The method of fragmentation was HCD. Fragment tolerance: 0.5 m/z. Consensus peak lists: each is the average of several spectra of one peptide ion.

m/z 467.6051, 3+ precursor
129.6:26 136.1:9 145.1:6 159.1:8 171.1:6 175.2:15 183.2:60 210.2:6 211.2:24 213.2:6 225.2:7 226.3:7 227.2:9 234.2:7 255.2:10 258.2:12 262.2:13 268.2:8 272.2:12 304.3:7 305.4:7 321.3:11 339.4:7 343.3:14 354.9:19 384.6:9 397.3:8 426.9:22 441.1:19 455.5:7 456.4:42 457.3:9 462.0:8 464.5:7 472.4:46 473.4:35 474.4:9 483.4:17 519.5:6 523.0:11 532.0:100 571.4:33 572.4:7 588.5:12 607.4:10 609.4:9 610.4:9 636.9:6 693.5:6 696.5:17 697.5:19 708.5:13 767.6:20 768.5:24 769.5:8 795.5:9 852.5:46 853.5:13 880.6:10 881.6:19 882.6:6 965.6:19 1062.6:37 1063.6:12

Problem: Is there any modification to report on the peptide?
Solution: No, there is none to report.

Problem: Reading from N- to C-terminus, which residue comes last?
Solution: R (arginine).

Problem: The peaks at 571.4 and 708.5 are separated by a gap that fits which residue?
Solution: The match is histidine (H): gap 137.1, residue mass 137.1.

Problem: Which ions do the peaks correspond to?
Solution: 175.2 = y1 | 272.2 = y2 | 343.3 = y3 | 456.4 = y4 | 571.4 = y5 | 708.5 = y6 | 354.9 = y6²⁺ | 795.5 = y7 | 852.5 = y8 | 426.9 = y8²⁺ | 965.6 = y9 | 483.4 = y9²⁺ | 1062.6 = y10 | 532.0 = y10²⁺ | 636.9 = y12²⁺ | 226.3 = b2 | 339.4 = b3 | 693.5 = b7 | 255.2 = y2-NH3 | 523.0 = y10-H2O²⁺ | 321.3 = b3-H2O | 588.5 = y11²⁺ or b6-H2O | 457.3 = y4 isotope | 572.4 = y5 isotope | 853.5 = y8 isotope | 1063.6 = y10 isotope

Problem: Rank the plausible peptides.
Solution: KPLPLGSHDIAPR
P(correct): 99%